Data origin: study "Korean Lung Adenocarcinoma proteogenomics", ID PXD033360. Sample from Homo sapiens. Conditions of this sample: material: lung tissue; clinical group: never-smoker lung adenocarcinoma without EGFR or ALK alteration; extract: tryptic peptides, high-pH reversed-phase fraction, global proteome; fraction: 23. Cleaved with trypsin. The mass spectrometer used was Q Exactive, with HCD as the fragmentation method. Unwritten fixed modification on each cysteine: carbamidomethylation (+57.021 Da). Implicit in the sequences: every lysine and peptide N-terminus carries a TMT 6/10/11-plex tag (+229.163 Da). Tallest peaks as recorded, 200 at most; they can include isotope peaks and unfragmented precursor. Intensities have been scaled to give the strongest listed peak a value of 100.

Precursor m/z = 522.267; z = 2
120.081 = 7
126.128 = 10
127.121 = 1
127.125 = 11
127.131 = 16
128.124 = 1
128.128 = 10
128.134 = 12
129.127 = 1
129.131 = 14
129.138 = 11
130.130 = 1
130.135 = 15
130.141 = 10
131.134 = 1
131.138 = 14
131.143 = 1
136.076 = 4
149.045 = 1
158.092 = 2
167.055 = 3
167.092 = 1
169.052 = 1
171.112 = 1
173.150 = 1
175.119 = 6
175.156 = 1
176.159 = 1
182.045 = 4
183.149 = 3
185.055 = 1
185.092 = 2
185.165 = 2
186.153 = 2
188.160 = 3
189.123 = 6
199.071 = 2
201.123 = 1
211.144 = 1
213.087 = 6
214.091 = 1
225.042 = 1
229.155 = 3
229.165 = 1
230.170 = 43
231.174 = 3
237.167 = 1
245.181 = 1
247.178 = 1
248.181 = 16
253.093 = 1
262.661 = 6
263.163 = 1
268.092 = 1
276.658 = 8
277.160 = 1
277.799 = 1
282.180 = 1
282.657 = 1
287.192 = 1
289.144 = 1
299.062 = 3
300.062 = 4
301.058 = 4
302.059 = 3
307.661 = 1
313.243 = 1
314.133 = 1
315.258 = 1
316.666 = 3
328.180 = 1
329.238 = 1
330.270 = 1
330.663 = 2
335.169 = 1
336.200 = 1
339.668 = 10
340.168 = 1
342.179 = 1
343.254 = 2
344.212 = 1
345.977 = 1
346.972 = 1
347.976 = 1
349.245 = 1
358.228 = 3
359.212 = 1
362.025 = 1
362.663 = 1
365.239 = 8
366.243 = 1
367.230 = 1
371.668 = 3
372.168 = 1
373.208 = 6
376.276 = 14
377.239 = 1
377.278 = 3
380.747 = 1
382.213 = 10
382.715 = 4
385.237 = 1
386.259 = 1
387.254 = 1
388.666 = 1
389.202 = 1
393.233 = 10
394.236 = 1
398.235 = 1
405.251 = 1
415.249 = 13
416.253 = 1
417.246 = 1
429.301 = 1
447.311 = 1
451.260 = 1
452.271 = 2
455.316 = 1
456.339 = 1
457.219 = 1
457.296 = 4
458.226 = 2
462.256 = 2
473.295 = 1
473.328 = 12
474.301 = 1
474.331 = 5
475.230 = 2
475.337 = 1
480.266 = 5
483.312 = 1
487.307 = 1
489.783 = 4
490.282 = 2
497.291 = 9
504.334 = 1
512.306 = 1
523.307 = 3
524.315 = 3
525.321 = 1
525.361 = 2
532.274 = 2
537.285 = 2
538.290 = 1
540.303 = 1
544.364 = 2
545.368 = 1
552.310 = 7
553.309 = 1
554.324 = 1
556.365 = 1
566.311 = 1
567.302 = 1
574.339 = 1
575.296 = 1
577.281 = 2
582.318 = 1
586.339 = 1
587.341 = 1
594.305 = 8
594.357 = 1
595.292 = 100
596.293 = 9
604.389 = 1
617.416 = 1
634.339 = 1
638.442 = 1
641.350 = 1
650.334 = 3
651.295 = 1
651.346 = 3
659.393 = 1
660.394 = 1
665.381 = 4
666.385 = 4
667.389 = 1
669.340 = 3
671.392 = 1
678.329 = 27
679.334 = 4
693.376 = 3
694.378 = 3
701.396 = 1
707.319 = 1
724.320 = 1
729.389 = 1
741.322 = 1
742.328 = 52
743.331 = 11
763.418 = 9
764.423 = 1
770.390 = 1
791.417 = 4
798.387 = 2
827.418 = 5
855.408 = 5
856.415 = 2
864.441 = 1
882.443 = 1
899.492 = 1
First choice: YSDM(+15.99)IVA (high)
Modified residues: oxidation on M4; Explained intensity: 56%; Backbone bonds with an ion: 5 of 6; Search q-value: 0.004; From protein: Histone H1.0 (H1-0, P07305); Specificity: one end was not made by the enzyme; Stretches of unproven order: V6-A7
Peak assignments:
189.123 y2
651.295 y6
393.233 b1
480.266 b2
595.292 b3
742.328 b4
855.408 b5
171.112 y2-H2O
462.256 b2-H2O
577.281 b3-H2O
678.329 b4-CH4SO
724.320 b4-H2O
791.417 b5-CH4SO
365.239 a1
452.271 a2
567.302 a3
827.418 a5
136.076 immonium Y
230.170 tag ion
126.128 reporter ion
127.121 reporter ion
127.125 reporter ion
127.131 reporter ion
128.124 reporter ion
128.128 reporter ion
128.134 reporter ion
129.127 reporter ion
129.131 reporter ion
129.138 reporter ion
130.130 reporter ion
130.135 reporter ion
130.141 reporter ion
131.134 reporter ion
131.138 reporter ion
131.143 reporter ion
231.174 tag ion 13C
366.243 a1 13C
394.236 b1 13C
596.293 b3 13C
679.334 b4-CH4SO 13C
743.331 b4 13C
856.415 b5 13C